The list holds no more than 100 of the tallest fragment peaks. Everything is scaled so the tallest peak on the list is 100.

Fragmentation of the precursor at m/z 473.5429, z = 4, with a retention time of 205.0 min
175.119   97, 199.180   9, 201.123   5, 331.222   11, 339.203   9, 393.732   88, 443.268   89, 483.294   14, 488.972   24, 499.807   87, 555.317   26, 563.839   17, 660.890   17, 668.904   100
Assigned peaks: 668.90: y12^2 | 175.12: y1 | 443.27: y8^2 | 393.73: y7^2 | 499.81: y9^2 | 555.32: y10-NH3^2 | 488.97: y13^3 | 563.84: y10^2 | 331.22: y2 | 339.20: int. PLQ
Peptide matches:
  EALLKPLQLVAGVVERR | 99%
Elemental formula: C85H151N25O23; Monoisotopic mass: 1890.1415 Da; Precursor error: +0.5 ppm; Share of listed intensity explained: 92%; Bonds covered: 8 of 16; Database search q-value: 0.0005; Protein's organism: Pseudomonas putida; Measured neutral mass: 1890.142 Da; Residues the ladder does not order: E1-L4, P6-L7, A11-E15

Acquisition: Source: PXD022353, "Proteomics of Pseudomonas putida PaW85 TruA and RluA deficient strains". The material is from Pseudomonas putida KT2440. Experimental condition: strain: PaW85 (KT2440 isogenic); material: whole cells; genotype: wild type; medium: M9 glucose + casamino acids; time: mid-log phase. Protein digestion was performed with trypsin. The mass spectrometer used for acquisition was LTQ Orbitrap XL.